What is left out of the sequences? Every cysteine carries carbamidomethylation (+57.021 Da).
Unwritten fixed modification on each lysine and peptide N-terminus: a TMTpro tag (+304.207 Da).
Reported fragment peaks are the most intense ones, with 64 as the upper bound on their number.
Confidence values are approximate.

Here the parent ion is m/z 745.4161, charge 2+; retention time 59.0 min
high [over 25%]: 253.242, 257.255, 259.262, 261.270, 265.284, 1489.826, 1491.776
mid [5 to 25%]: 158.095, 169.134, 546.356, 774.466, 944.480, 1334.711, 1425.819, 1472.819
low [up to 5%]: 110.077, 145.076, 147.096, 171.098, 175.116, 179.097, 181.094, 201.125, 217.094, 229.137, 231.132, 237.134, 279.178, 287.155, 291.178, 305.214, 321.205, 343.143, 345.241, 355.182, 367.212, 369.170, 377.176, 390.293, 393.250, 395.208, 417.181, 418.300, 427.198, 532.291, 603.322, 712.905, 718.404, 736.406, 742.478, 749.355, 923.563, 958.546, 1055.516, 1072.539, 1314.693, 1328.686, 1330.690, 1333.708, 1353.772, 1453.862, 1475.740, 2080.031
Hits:
- LQPVSEQQTR 90%
Chemical formula: C57[13C]7H109N17[15N]2O21 | Calculated monoisotopic mass: 1488.8221 Da | Explained intensity: 28% | Bonds covered: 5 of 9 | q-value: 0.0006 | Residues whose order the peaks leave open: P3-V4, S5-E6, Q7-T9
Annotation: y1-17 (158.095) | y1 (175.116) | whole tag (305.214) | b1 (418.300) | y4 (532.291) | b2 (546.356) | precursor-18^2 (736.406) | b4 (742.478) | y8 (944.480) | b6 (958.546) | y9-17 (1055.516) | y9 (1072.539) | precursor (1489.826)

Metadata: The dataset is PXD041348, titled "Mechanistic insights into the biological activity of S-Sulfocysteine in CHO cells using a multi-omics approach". Sample organism: Cricetulus griseus. Proteins were subjected to digestion with trypsin. Recorded on timsTOF Pro.